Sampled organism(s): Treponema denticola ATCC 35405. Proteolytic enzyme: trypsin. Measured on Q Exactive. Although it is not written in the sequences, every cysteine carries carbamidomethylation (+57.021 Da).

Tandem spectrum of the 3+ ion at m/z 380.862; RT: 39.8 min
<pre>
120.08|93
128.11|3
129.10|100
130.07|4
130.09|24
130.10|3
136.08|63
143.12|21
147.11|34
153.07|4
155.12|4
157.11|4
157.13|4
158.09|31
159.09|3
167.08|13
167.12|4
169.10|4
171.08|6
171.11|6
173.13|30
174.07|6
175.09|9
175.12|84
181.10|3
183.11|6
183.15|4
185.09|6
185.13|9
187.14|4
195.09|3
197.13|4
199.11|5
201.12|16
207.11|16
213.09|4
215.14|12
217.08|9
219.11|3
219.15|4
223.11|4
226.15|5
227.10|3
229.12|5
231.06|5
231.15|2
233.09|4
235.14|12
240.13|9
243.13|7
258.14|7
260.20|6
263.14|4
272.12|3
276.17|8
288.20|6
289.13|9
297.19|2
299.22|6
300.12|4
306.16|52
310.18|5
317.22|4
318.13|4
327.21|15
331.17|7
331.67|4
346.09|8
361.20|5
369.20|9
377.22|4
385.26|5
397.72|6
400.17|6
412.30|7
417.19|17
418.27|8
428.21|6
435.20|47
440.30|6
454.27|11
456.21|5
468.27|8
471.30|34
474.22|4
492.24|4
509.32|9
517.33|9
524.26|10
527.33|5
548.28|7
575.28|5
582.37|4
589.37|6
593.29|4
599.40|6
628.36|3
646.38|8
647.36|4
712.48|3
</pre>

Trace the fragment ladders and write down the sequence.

The precursor at m/z 380.862 with charge 3+ has a neutral mass of 1139.564 Da.

y series (read from the C-terminus; start 19.018, water plus a proton):
y1 175.12: +156.10 = R
y2 306.16: +131.04 = M
y3 435.20: +129.04 = E
y4 548.28: +113.08 = L/I
How far from the last y ion to MH+? 592.29 = a stretch that the mass alone does not identify

The b ions, taken from the N-terminus, build up from a proton (1.007):
b2 276.17: +275.16 = a gap that fits F + K (order open)
b3 377.22: +101.05 = T
b4 492.24: +115.02 = D
b5 593.29: +101.05 = T

Combined: <gap 275.16>TDTLEMR. These steps give only the mass of each gap. Each L may be isoleucine.

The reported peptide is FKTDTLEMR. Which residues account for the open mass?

FK weighs 275.163, for the gap of 275.16.
Calculated mass 1139.564 Da; observed 1139.564 Da.

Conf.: firm, 99%
Marked peaks:
120.08  Imm-F
157.11  y1-H2O
158.09  y1-NH3
175.12  y1
276.17  b2
289.13  y2-NH3
300.12  TDT-H2O internal
306.16  y2
318.13  TDT internal
377.22  b3
417.19  y3-H2O
435.20  y3
492.24  b4
548.28  y4
575.28  b5-H2O
593.29  b5